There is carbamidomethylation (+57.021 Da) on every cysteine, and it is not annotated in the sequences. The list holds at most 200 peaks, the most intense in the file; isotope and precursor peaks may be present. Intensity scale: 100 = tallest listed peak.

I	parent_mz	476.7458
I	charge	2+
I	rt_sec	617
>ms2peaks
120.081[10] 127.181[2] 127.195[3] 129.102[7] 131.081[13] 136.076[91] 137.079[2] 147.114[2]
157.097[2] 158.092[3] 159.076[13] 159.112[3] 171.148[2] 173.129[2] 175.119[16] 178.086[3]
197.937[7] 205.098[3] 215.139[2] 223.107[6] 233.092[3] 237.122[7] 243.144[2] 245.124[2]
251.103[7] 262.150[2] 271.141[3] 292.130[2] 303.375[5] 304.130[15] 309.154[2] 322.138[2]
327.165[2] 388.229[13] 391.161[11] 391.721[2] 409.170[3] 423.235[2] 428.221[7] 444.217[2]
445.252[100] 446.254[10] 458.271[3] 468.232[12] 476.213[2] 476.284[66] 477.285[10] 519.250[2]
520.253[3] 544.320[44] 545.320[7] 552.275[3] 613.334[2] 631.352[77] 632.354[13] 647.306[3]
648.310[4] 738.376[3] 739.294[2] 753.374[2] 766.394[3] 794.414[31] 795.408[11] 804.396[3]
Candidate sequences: {"GTYSVGGGVR": "99%"}
Modifications: none; Molecular formula: C40H65N13O14; Calculated monoisotopic mass: 951.4774 Da; Intensity explained: 73%; Bonds covered: 6 of 9; Neutral mass: 951.477 Da; Residues the ladder does not order: G1-T2, G7-V9
Fragment ions: 129.102 internal VG-CO, 131.081 a2, 136.076 Imm-Y, 137.079 Imm-Y M+1, 157.097 internal VG, 158.092 y1-NH3, 159.076 b2, 175.119 y1, 223.107 internal YS-CO, 233.092 internal YS-H2O, 251.103 internal YS, 271.141 internal VGGG, 304.130 b3-H2O, 322.138 b3, 388.229 y4, 391.161 b4-H2O, 409.170 b4, 428.221 y5-NH3, 445.252 y5, 446.254 y5 M+1, 468.232 prec-NH3++, 544.320 y6, 545.320 y6 M+1, 613.334 y7-H2O, 631.352 y7, 632.354 y7 M+1, 794.414 y8

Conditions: The proteins were cleaved with trypsin. Fragmentation was done with HCD.